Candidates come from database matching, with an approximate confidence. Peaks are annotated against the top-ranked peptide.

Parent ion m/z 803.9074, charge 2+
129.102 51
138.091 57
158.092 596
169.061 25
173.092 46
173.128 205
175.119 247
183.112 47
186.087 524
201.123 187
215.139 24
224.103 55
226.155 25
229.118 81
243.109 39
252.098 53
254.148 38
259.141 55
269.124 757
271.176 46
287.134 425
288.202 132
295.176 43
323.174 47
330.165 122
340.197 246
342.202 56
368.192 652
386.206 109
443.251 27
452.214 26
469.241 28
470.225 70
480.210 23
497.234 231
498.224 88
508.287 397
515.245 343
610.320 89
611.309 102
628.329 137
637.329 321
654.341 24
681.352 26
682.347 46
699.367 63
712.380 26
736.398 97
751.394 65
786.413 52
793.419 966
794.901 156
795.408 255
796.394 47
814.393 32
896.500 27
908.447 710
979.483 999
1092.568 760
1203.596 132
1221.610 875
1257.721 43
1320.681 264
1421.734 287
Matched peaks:
- 979.483: y9
- 793.419: y7
- 1221.610: y11
- 1092.568: y10
- 269.124: b3-H2O
- 908.447: y8
- 368.192: b4-H2O
- 158.092: a2
- 186.087: b2
- 287.134: b3
- 508.287: y4
- 515.245: b5
- 637.329: y5
- 1421.734: y13
- 1320.681: y12
- 795.408: parent-H2O++ 13C
- 175.119: y1
- 497.234: b5-H2O
- 173.128: TV-CO internal
- 201.123: TV internal
- 794.901: parent-H2O++
- 628.329: b6
- 288.202: y2
- 1203.596: y11-H2O
- 330.165: TVE internal
- 386.206: b4
- 611.309: y11++
- 736.398: y6
- 610.320: b6-H2O
- 229.118: VE internal
- 699.367: b7
- 342.202: VEL internal
- 259.141: a3
- 183.112: TV-H2O internal
- 271.176: y2-NH3
- 173.092: AT internal
- 814.393: b8
- 443.251: TVEL internal
- 681.352: b7-H2O
Leading candidate: [+57.0215]-GATVELADGVEGYLR - long shot

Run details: Digestion was done with trypsin. Frag. method: HCD.